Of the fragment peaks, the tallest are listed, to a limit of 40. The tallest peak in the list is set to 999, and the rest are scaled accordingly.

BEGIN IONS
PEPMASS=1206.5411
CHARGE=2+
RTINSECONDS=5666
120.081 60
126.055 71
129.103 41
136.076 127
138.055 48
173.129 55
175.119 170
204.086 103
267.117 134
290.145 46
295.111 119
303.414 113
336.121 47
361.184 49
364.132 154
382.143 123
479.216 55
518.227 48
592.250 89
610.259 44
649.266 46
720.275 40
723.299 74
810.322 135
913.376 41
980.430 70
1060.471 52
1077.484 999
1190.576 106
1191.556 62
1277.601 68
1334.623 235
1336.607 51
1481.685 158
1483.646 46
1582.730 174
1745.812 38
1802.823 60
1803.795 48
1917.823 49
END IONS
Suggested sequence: MYSIN(deam)GYTFGSLPGLSMC(cam)AADR
Match confidence: very strong, 98%
Not ruled out: n/a
PTMs: deamidation on N5 and carbamidomethylation on C18 | Intensity explained: 84% | Bond coverage: 18 of 21 | Order not shown by the fragments: M1-Y2, G14-L15, C18-A19
Annotation:
m/z 175.119: y1+
m/z 290.145: y2+
m/z 361.184: y3+
m/z 592.250: y5+
m/z 723.299: y6+
m/z 810.322: y7+
m/z 980.430: y9+
m/z 1077.484: y10+
m/z 1190.576: y11+
m/z 1277.601: y12+
m/z 1334.623: y13+
m/z 1481.685: y14+
m/z 1582.730: y15+
m/z 1745.812: y16+
m/z 1802.823: y17+
m/z 1917.823: y18+
m/z 295.111: b2+
m/z 382.143: b3+
m/z 610.259: b5+
m/z 1060.471: y10-NH3+
m/z 364.132: b3-H2O+
m/z 649.266: b6-H2O+
m/z 913.376: b8-H2O+
m/z 1803.795: b17-NH3+
m/z 267.117: a2+
m/z 336.121: internal N(deam)GY
m/z 479.216: internal YSIN(deam)
m/z 120.081: immonium F
m/z 136.076: immonium Y

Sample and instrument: Species listed for the study: Homo sapiens and Mus musculus. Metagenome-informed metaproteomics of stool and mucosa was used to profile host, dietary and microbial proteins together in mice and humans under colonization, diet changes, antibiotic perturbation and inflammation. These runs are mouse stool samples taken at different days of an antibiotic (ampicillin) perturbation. Stool lysed in 5% SDS, S-trap tryptic digestion, Oasis HLB cleanup; nanoUPLC HSS T3 C18, 155 min gradient; Q Exactive HF-X data-dependent Top10 label-free acquisition. The proteins were cleaved with trypsin. Fragmentation | HCD.